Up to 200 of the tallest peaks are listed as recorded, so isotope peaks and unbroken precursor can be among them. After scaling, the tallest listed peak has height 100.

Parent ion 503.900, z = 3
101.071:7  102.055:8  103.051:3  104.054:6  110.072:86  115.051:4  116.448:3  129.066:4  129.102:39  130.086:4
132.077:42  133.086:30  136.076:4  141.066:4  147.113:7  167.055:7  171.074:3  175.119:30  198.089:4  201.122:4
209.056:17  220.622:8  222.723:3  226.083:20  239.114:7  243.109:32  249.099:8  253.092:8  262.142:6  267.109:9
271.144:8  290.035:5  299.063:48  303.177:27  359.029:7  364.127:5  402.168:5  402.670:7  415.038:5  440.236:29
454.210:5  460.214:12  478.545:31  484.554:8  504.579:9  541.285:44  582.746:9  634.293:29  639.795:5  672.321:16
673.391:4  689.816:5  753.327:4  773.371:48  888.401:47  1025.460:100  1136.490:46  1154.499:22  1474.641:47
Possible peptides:
#1 NQIEHDTMTHQR (confidence 0.99)
Mods: none; Calculated monoisotopic mass: 1508.6790 Da; Matched intensity: 62%; Protein: Intraflagellar transport protein-like protein (Tb07.28B13.700, Q57WF2); Organism: Trypanosoma brucei; Measured neutral mass: 1508.678 Da
Identified fragments: 101.071 = Imm-Q, 102.055 = Imm-E, 104.054 = Imm-M, 110.072 = Imm-H, 175.119 = y1, 220.622 = y3²⁺, 226.083 = b2-NH3, 239.114 = int(TH), 243.109 = b2, 249.099 = int(EH-H2O), 253.092 = int(HD), 262.142 = y4-H2O²⁺, 267.109 = int(EH), 271.144 = y4²⁺, 303.177 = y2, 440.236 = y3, 541.285 = y4, 634.293 = y10²⁺, 672.321 = y5, 689.816 = y11-NH3²⁺, 773.371 = y6, 888.401 = y7, 1025.460 = y8, 1136.490 = y9-H2O, 1154.499 = y9

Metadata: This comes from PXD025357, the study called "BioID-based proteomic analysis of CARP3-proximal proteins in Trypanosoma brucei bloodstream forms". This one is from Trypanosoma brucei. Enzyme used for proteolysis: trypsin. Acquisition was done on Q Exactive. Note that fragments of known charge are reported as if singly charged.